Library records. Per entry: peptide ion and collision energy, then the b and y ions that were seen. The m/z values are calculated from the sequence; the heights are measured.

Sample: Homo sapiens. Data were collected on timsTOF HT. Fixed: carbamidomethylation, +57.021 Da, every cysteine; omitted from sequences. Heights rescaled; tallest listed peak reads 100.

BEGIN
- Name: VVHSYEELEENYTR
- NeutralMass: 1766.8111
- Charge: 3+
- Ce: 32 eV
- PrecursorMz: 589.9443
ProductMz|I|annotation
276.17|54|y2
336.20|41|b3
341.66|51|y5++
358.17|56|b6++
406.18|31|y6++
422.70|36|b7++
423.24|19|b4
439.23|63|y3
462.72|25|y7++
479.24|39|b8++
543.76|19|b9++
553.27|94|y4
586.30|32|b5
665.30|25|b11++
682.32|46|y5
715.34|99|b6
716.82|10|y11++
746.83|23|b12++
785.34|20|y12++
811.36|34|y6
844.38|100|b7
924.44|28|y7
957.47|42|b8
1053.48|10|y8
1086.51|22|b9
1182.53|8|y9
1215.55|8|b10
1329.60|18|b11
END

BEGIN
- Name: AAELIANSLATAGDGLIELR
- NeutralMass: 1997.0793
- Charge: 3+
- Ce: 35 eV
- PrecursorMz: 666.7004
ProductMz|I|annotation
385.21|88|b4
498.29|84|b5
530.33|36|y4
643.41|39|y5
700.44|43|y6
815.46|25|y7
872.48|23|y8
943.52|61|y9
954.53|100|b10
1044.57|79|y10
1115.61|21|y11
END

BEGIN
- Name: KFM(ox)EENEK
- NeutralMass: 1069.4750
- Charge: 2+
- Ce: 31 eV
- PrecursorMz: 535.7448
ProductMz|I|annotation
519.24|100|y4
648.28|80|y5
795.32|64|y6
795.33|89|b6
924.38|54|b7
END

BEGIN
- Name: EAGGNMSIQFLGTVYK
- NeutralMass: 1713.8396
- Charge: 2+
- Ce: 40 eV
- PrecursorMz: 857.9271
ProductMz|I|annotation
429.17|57|b5
510.29|83|y4
567.31|100|y5
647.25|41|b7
680.40|57|y6
827.47|38|y7
955.52|31|y8
1068.61|27|y9
1155.64|27|y10
1286.68|32|y11
END

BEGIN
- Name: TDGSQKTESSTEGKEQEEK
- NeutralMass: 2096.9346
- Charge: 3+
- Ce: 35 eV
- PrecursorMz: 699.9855
ProductMz|I|annotation
217.08|50|b2
276.16|98|y2
424.21|70|y7++
489.19|36|b5
617.29|45|b6
662.30|49|y5
690.81|41|y12++
741.33|35|y13++
790.39|32|y6
847.42|100|y7
998.95|50|y18++
1077.51|54|y9
END

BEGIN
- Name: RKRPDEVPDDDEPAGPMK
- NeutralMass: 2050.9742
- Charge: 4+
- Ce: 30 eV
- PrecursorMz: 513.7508
ProductMz|I|annotation
285.20|81|b2
375.21|82|y3
391.72|66|b6++
432.23|60|y4
441.25|100|b7++
547.29|45|b9++
600.32|18|y6
604.80|44|b10++
662.32|65|b11++
END

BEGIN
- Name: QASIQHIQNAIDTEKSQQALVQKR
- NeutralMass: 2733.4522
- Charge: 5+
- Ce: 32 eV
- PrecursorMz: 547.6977
ProductMz|I|annotation
431.27|82|y3
530.34|81|y4
546.28|79|b10++
593.36|100|y10++
643.42|55|y5
708.40|73|y12++
714.46|30|y6
765.92|79|y13++
842.52|51|y7
970.58|48|y8
1057.61|27|y9
END

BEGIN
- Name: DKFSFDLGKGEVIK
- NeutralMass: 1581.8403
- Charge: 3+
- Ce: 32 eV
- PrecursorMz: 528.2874
ProductMz|I|annotation
391.20|37|b3
422.27|75|y8++
545.33|72|y5
625.30|68|b5
662.33|99|b12++
670.37|100|y12++
673.42|72|y6
730.45|54|y7
740.32|39|b6
843.53|48|y8
910.43|49|b8
958.56|23|y9
1105.63|61|y10
1224.59|52|b11
END

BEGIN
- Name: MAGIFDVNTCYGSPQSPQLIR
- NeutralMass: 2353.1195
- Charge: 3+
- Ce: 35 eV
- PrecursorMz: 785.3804
ProductMz|I|annotation
373.19|38|b4
469.77|100|y8++
520.26|19|b5
541.80|38|y10++
626.40|30|y5
635.29|21|b6
713.43|12|y6
734.35|49|b7
841.49|12|y7
848.40|14|b8
938.54|33|y8
1025.57|32|y9
1076.53|36|y19++
1082.60|12|y10
1109.48|30|b10
1245.66|26|y11
1272.54|23|b11
1405.69|57|y12
END

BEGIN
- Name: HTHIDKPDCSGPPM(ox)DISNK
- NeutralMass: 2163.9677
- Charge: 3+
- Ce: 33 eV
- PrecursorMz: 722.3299
ProductMz|I|annotation
459.22|63|y8++
461.27|84|y4
576.30|58|y5
723.33|93|y6
820.39|72|y7
838.87|86|y15++
909.40|74|b16++
917.44|59|y8
944.46|100|b8
963.94|33|y17++
END